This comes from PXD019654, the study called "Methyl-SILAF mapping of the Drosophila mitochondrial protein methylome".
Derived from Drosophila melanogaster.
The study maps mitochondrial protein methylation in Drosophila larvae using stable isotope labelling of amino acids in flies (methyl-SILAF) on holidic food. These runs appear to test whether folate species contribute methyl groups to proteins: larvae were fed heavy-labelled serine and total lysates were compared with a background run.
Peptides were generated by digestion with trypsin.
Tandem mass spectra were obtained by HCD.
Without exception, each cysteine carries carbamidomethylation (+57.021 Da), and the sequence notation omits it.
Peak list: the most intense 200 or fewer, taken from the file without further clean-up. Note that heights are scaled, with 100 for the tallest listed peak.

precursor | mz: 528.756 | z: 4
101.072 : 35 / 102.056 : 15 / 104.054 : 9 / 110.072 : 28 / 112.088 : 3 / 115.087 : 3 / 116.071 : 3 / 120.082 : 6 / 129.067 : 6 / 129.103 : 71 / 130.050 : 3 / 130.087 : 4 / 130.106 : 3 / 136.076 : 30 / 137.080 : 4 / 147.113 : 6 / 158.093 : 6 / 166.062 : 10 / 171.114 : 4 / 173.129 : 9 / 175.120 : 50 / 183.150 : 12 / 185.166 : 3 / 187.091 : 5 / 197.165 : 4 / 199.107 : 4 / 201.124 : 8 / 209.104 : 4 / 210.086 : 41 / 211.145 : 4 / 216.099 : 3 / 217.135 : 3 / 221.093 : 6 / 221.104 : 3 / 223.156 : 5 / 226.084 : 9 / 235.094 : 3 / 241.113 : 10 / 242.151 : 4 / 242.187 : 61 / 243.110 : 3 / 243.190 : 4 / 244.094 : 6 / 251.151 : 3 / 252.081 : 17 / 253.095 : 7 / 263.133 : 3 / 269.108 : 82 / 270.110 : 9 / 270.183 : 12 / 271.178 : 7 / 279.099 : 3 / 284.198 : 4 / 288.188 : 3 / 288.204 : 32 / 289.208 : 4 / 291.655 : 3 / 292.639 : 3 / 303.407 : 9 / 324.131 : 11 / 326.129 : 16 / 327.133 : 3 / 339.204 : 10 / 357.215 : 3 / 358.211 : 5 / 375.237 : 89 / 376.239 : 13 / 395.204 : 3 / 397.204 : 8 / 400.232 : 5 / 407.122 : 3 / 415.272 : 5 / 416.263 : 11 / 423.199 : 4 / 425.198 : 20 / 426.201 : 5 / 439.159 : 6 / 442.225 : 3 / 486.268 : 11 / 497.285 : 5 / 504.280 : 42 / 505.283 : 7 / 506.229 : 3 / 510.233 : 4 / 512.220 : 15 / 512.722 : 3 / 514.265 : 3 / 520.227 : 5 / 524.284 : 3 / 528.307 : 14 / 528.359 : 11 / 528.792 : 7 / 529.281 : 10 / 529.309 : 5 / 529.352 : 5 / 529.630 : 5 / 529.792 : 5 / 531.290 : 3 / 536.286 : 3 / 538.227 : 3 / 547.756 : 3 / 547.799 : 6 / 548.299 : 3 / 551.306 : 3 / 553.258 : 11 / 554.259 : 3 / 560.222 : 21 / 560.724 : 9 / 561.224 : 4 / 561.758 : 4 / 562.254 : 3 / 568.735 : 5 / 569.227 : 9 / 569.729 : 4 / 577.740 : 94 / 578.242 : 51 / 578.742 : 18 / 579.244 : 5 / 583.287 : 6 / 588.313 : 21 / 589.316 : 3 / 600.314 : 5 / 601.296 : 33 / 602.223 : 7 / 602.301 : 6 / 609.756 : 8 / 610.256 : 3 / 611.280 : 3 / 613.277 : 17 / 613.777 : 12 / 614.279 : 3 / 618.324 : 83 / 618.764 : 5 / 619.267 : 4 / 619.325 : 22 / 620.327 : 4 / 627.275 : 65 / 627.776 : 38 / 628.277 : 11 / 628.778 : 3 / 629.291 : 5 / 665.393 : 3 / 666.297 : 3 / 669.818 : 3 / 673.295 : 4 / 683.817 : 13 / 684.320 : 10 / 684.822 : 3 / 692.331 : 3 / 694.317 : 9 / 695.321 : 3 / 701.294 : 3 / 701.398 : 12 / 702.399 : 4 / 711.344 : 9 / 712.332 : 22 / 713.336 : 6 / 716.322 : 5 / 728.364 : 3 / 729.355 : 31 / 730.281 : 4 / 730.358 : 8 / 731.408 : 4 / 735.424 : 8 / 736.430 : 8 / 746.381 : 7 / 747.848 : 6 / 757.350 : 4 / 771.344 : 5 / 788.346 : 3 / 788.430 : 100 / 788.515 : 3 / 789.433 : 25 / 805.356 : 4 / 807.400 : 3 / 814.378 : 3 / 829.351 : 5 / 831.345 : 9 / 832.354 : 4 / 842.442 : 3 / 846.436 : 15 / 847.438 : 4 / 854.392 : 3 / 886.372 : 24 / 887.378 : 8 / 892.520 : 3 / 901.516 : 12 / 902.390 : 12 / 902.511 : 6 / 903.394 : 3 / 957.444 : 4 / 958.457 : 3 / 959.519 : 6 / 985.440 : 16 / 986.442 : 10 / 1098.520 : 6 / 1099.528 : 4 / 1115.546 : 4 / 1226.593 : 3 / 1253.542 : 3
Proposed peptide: MHGVQYDAHDVLQNESLR 99%
Chemical formula: C89H138N28O30S | Share of listed intensity explained: 54% | Protein: Glutaredoxin-related protein 5, mitochondrial (Grx5, Q8SXQ5) | Residues: 78-95 | Organism: Drosophila melanogaster | Observed mass: 2110.995 Da
Ion assignments: immonium Q at 101.072; immonium E at 102.056; immonium M at 104.054; immonium H at 110.072; immonium R-NH3 at 112.088; immonium Y at 136.076; immonium Y 13C at 137.080; y1-NH3 at 158.093; int SL-CO at 173.129; y1 at 175.120; int SL at 201.124; int AH at 209.104; int NE-CO at 216.099; int NE-H2O at 226.084; a2 at 241.113; int LQ at 242.151; int QN at 243.110; int NE at 244.094; int HD at 253.095; b2 at 269.108; b2 13C at 270.110; y2-NH3 at 271.178; int YD at 279.099; y2 at 288.204; y2 13C at 289.208; int DAH at 324.131; b3 at 326.129; b3 13C at 327.133; y3-NH3 at 358.211; y3 at 375.237; y3 13C at 376.239; a4 at 397.204; int AHDV at 423.199; b4 at 425.198; b4 13C at 426.201; int DAHD at 439.159; y4-H2O at 486.268; y4 at 504.280; y4 13C at 505.283; int VQYD at 506.229; b9^2+ at 520.227; b5 at 553.258; b5 13C at 554.259; b10-H2O^2+ at 568.735; b10-NH3^2+ at 569.227; b10-NH3^2+ 13C at 569.729; b10^2+ at 577.740; b10^2+ 13C at 578.242; b10^2+ 13C2 at 578.742; b10^2+ 13C3 at 579.244; y5-H2O at 600.314; y5-NH3 at 601.296; y5-NH3 13C at 602.301; y5 at 618.324; b11-NH3^2+ at 618.764; b11-NH3^2+ 13C at 619.267; y5 13C at 619.325; y5 13C2 at 620.327; b11^2+ at 627.275; b11^2+ 13C at 627.776; b11^2+ 13C2 at 628.277; b11^2+ 13C3 at 628.778; b12^2+ at 683.817; b12^2+ 13C at 684.320; b12^2+ 13C2 at 684.822; b6 at 716.322; y6-NH3 at 729.355; y6-NH3 13C at 730.358; y6 at 746.381; b13^2+ at 747.848; b7 at 831.345; b7 13C at 832.354; y7-NH3 at 842.442; b8 at 902.390; b8 13C at 903.394; b11 at 1253.542